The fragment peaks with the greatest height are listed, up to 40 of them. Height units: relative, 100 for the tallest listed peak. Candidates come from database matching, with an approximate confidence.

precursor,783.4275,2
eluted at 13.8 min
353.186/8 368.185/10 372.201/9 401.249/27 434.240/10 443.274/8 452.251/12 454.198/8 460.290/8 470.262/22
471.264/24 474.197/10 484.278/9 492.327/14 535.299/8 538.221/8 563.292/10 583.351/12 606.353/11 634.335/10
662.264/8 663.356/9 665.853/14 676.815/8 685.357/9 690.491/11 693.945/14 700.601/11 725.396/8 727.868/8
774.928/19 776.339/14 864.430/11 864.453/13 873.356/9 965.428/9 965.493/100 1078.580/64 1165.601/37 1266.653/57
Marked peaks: 492.327 is y4, 606.353 is y5 +N, 864.453 is y7 +EE, 965.493 is y8 +T, 1078.580 is y9 +I, 1165.601 is y10 +S, 1266.653 is y11 +T, 470.262 is b5-18, 583.351 is b6-18
Leading candidate: VSITSITEENVFVK
Est. probability: 99%
Also possible: none
Formula: C70H116N16O24; Intensity explained: 49%; Observed mass: 1564.840 Da; Residues the ladder does not order: V1-I3, V11-K14

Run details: Proteins were cut into peptides with trypsin.